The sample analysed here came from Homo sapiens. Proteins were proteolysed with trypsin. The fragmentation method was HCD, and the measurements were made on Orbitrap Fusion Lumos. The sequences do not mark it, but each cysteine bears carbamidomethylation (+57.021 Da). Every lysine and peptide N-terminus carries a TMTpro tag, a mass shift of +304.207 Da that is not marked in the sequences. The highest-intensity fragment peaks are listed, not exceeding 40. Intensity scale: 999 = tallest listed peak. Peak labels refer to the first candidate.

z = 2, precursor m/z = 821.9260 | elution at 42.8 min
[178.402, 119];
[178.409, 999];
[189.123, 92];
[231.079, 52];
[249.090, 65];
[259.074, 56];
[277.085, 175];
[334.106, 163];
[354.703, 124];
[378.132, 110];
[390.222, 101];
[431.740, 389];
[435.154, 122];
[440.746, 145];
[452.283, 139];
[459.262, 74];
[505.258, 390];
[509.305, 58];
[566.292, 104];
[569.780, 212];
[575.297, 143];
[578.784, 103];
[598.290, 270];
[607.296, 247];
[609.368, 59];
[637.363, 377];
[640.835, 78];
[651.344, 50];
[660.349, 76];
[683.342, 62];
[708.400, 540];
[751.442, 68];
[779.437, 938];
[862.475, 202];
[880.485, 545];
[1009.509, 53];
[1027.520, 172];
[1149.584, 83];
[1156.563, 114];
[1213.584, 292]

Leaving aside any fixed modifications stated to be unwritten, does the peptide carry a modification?
Yes, the following: oxidation on M7.

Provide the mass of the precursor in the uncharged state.
1641.837 Da, obtained as 2 × (m/z − 1.00728).

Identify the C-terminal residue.
It is glycine (G).

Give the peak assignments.
189.123 -> y2 +IG, 452.283 -> b1 +F, 509.305 -> b2 +G, 637.363 -> b3 +Q, 708.400 -> b4 +A, 779.437 -> b5 +A, 880.485 -> b6 +T, 1027.520 -> b7 +M[+15.9949], 1156.563 -> b8 +E, 1213.584 -> b9 +G, 862.475 -> b6-H2O, 1009.509 -> b7-H2O, 1149.584 -> b9-CH4SO, 609.368 -> a3, 751.442 -> a5, 231.079 -> TM[+15.9949]-H2O internal, 249.090 -> TM[+15.9949] internal, 259.074 -> M[+15.9949]E-H2O internal, 277.085 -> M[+15.9949]E internal, 334.106 -> M[+15.9949]EG internal, 378.132 -> TM[+15.9949]E internal, 435.154 -> TM[+15.9949]EG internal

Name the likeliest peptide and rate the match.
{"FGQAATM[+15.9949]EGIGAIG": 0.99}

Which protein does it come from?
Non-POU domain-containing octamer-binding protein (NONO, Q15233), residues 435 to 448.

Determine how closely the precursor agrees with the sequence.
The computed m/z is 821.9251; the error is therefore +1.1 ppm.